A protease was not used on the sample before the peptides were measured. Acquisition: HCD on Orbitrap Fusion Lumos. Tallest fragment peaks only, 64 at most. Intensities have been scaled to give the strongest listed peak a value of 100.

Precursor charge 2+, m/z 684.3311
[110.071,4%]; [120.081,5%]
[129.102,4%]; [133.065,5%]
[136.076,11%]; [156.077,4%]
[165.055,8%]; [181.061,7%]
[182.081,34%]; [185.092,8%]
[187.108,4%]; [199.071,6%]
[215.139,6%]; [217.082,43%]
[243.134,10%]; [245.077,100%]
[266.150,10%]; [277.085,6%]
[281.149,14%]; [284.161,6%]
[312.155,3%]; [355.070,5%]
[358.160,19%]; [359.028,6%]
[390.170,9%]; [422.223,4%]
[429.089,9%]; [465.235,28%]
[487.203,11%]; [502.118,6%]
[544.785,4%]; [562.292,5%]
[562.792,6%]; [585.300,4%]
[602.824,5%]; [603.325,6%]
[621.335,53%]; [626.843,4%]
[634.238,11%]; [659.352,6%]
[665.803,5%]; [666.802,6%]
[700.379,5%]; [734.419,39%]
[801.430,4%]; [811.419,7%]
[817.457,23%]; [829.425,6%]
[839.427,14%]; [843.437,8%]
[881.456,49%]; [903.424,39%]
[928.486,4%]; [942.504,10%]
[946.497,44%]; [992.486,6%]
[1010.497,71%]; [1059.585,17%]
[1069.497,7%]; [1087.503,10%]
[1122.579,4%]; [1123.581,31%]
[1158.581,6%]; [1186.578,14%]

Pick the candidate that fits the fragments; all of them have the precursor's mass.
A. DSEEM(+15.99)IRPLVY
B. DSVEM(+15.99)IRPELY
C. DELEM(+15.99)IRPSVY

C, sequence DELEM(+15.99)IRPSVY.

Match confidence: secure
Explained peaks:
- 136.076: immonium Y
- 182.081: y1
- 185.092: internal-PS
- 187.108: internal-SV
- 215.139: internal-EL-28
- 217.082: a2
- 243.134: internal-EL
- 245.077: b2
- 266.150: internal-PSV-18
- 277.085: internal-EM(+15.99)
- 281.149: y2
- 284.161: internal-PSV
- 358.160: b3
- 390.170: internal-LEM(+15.99)
- 465.235: y4
- 487.203: b4
- 562.292: y9^2
- 562.792: y9^2 isotope
- 603.325: y5-18
- 621.335: y5
- 634.238: b5
- 734.419: y6
- 817.457: y7-64
- 839.427: b7-64
- 881.456: y7
- 903.424: b7
- 946.497: y8-64
- 992.486: y8-18
- 1010.497: y8
- 1059.585: y9-64
- 1069.497: b9-18
- 1087.503: b9
- 1122.579: b10-64
- 1123.581: y9
- 1158.581: a10
- 1186.578: b10